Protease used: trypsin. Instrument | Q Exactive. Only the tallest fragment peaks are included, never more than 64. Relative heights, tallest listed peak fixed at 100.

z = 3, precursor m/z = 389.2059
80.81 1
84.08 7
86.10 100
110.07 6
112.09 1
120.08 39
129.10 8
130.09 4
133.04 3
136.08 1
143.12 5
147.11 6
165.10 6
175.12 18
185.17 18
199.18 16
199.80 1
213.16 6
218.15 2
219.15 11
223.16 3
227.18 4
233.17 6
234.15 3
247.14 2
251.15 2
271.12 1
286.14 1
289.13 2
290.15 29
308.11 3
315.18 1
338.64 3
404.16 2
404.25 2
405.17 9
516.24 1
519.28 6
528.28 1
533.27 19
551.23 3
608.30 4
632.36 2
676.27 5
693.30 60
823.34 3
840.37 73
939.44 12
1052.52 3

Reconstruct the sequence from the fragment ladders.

Precursor (3+) at m/z 389.2059: neutral mass 1164.596 Da.

The y series goes from the C-terminus, and its starting value is water plus a proton (19.018):
y1 175.12: +156.10 = R
y2 290.15: +115.03 = D
y3 405.17: +115.02 = D
y4 533.27: +128.10 = K
y5 693.30: +160.03 = C(+57.02)
y6 840.37: +147.07 = F
y7 939.44: +99.07 = V
y8 1052.52: +113.08 = L/I
From the last y ion to the intact peptide (MH+): 113.08 = L/I

The matching sequence is ILVFC(cam)KDDR, which has a calculated mass of 1164.596 Da. The ladders do not distinguish L from I.

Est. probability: 99%
Peaks accounted for: 84.08 -> imm. K-NH3 | 86.10 -> imm. L/I | 112.09 -> imm. R-NH3 | 120.08 -> imm. F | 133.04 -> imm. C(cam) | 175.12 -> y1 | 185.17 -> internal-LV-CO | 199.18 -> a2 | 213.16 -> internal-LV | 219.15 -> internal-VF-CO | 227.18 -> b2 | 247.14 -> internal-VF | 289.13 -> internal-C(cam)K | 290.15 -> y2 | 308.11 -> internal-FC(cam) | 338.64 -> y5-NH3(2+) | 404.16 -> internal-C(cam)KD | 405.17 -> y3 | 516.24 -> y4-NH3 | 533.27 -> y4 | 551.23 -> internal-FC(cam)KD | 676.27 -> y5-NH3 | 693.30 -> y5 | 823.34 -> y6-NH3 | 840.37 -> y6 | 939.44 -> y7 | 1052.52 -> y8